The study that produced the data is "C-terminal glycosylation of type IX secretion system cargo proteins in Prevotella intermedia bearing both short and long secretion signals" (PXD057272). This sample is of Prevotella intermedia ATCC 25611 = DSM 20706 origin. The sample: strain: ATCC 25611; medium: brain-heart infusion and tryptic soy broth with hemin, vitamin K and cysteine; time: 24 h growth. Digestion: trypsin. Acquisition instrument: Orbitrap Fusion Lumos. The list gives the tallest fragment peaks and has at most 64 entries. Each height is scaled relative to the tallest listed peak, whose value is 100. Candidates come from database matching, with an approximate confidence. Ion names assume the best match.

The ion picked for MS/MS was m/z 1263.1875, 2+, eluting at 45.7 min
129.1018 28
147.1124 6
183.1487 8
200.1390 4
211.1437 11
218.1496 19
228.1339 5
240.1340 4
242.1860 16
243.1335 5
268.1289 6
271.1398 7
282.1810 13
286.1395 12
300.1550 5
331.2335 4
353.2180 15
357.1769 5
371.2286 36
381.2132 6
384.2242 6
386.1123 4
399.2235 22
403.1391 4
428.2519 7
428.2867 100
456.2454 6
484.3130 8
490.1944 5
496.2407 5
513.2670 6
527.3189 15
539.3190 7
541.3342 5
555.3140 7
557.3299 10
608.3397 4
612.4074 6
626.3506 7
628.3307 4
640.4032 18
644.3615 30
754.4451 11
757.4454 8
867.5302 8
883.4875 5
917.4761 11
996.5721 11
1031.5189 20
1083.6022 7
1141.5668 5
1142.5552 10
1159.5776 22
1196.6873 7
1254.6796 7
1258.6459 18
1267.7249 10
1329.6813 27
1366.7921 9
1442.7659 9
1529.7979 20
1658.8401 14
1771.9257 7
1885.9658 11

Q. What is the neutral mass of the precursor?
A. M = (m/z − 1.00728) × 2 = 2524.360 Da.

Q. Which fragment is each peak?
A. [(147.11, "y1"), (218.15, "y2"), (331.23, "y3"), (428.29, "y4"), (557.33, "y5"), (644.36, "y6"), (757.45, "y7"), (917.48, "y8"), (1031.52, "y9"), (1159.58, "y10"), (1258.65, "y11"), (1329.68, "y12"), (1442.77, "y13"), (1529.80, "y14"), (1658.84, "y15"), (1771.93, "y16"), (1885.97, "y17"), (242.19, "b2"), (371.23, "b3"), (484.31, "b4"), (541.33, "b5"), (640.40, "b6"), (754.45, "b7"), (867.53, "b8"), (996.57, "b9"), (1083.60, "b10"), (1196.69, "b11"), (1267.72, "b12"), (1366.79, "b13"), (129.10, "y1-H2O"), (200.14, "y2-H2O"), (539.32, "y5-H2O"), (626.35, "y6-H2O"), (1141.57, "y10-H2O"), (1142.56, "y10-NH3"), (353.22, "b3-H2O"), (612.41, "a6"), (1254.68, "parent-NH3^2"), (183.15, "int PL-CO"), (211.14, "int PL"), (228.13, "int NL"), (243.13, "int EI"), (271.14, "int GVN"), (282.18, "int PLA"), (300.16, "int EIG"), (357.18, "int NLE"), (384.22, "int IGVN"), (399.22, "int EIGV"), (403.14, "int QNC(cam)"), (428.25, "int KEIG"), (456.25, "int VNLE"), (490.19, "int C(cam)ISE")]

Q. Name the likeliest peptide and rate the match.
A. IKEIGVNLESLAVQNC(cam)ISEPLAK (99%)